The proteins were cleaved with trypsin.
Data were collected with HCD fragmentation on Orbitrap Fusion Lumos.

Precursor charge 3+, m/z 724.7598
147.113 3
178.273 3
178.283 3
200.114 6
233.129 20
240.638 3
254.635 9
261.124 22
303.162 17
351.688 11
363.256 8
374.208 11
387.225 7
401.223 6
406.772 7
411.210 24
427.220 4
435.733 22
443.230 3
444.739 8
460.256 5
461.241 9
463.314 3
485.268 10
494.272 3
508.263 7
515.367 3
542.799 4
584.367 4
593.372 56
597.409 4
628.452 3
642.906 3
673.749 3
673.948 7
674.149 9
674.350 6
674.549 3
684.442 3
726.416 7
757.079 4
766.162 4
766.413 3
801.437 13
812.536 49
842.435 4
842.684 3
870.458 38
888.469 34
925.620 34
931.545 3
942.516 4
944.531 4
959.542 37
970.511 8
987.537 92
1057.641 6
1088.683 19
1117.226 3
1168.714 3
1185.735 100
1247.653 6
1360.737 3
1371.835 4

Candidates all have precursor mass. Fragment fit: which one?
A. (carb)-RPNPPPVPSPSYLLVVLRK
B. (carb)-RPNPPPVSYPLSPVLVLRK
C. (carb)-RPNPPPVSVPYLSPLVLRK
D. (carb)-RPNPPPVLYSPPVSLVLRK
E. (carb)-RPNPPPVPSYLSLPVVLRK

(carb)-RPNPPPVSVPYLSPLVLRK, option C.

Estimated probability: 0.85
Matched peaks:
- 147.113: y1
- 200.114: b1
- 233.129: int PY-28
- 254.635: b4^2
- 261.124: int PY
- 303.162: b5^2
- 351.688: b6^2
- 363.256: y6^2
- 374.208: int PYL
- 401.223: b7^2
- 406.772: y7^2
- 411.210: b3
- 435.733: b8-18^2
- 444.739: b8^2
- 461.241: int PYLS
- 463.314: y8^2
- 485.268: b9-18^2
- 494.272: b9^2
- 508.263: b4
- 515.367: y4
- 542.799: b10^2
- 584.367: y10-18^2
- 593.372: y10^2
- 628.452: y5
- 642.906: y11^2
- 801.437: b7
- 812.536: y7
- 870.458: b8-18
- 888.469: b8
- 925.620: y8
- 959.542: a9
- 970.511: b9-17
- 987.537: b9
- 1088.683: y9
- 1168.714: y10-17
- 1185.735: y10
- 1247.653: b11
- 1360.737: b12
- 1371.835: y12